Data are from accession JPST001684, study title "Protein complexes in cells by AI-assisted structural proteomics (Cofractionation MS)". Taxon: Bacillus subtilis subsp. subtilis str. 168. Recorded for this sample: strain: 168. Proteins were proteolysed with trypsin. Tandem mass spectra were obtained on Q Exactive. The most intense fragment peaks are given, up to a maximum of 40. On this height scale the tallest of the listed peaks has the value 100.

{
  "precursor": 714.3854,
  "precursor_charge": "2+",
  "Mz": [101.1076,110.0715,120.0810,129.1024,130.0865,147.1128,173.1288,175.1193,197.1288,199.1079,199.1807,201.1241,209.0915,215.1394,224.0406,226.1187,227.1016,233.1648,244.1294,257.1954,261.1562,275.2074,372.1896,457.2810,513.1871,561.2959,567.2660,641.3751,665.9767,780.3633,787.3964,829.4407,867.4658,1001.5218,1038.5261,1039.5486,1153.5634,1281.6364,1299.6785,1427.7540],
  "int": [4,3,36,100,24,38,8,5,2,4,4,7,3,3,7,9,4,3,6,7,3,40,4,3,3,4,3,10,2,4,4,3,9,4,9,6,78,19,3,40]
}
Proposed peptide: (-17.03)-QLFIRPEGNDKK
Assignment confidence: 99%
Monoisotopic mass: 1426.7569 Da
Residues the ladder does not order: Q1-F3, I4-R5, P6-E7, G8-N9
Annotation: 101.1076 -> immonium K; 120.0810 -> immonium F; 129.1024 -> y1-H2O; 130.0865 -> y1-NH3; 147.1128 -> y1; 197.1288 -> a2; 199.1079 -> internal-PE-CO; 209.0915 -> internal-PE-H2O; 227.1016 -> internal-PE; 233.1648 -> internal-LF-CO; 244.1294 -> internal-DK; 257.1954 -> y2-H2O; 261.1562 -> internal-LF; 275.2074 -> y2; 372.1896 -> b3; 561.2959 -> y5; 641.3751 -> b5; 787.3964 -> y7; 867.4658 -> b7; 1038.5261 -> b9; 1039.5486 -> y9-NH3; 1153.5634 -> b10; 1281.6364 -> b11; 1427.7540 -> prec